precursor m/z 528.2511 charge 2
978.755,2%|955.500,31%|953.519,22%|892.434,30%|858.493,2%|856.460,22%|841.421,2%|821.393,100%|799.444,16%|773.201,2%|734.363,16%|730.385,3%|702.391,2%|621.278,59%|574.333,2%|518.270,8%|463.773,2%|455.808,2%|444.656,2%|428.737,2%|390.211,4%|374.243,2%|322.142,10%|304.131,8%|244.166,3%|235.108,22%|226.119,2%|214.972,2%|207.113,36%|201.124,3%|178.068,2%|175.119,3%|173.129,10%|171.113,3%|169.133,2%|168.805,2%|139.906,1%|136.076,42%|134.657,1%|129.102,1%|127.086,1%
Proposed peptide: YASICQSQR, very high, 99%
Elemental formula: C43H70N14O15S | Calculated mass: 1054.4866 Da | Precursor mass error: +1.0 ppm | Order taken from the database: S7-Q8
Assignments: imm Y (136.076), SI-CO internal (173.129), y1 (175.119), SI internal (201.124), a2 (207.113), b2 (235.108), b3-H2O (304.131), b3 (322.142), y3 (390.211), y4 (518.270), y5 (621.278), y6 (734.363), y7 (821.393), y8 (892.434)

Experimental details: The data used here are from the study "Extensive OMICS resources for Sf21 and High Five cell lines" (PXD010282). Organisms in this study: Spodoptera frugiperda and Trichoplusia ni. Recorded for this sample: strain: High Five; material: cells; extract: tryptic peptides, high pH reversed-phase prefractionated; method: MaxQuant Andromeda peak list, HCD FTMS. Peptides were produced with trypsin as the protease. The peak lists were processed by MaxQuant, which moves fragments of known charge to their 1+ m/z.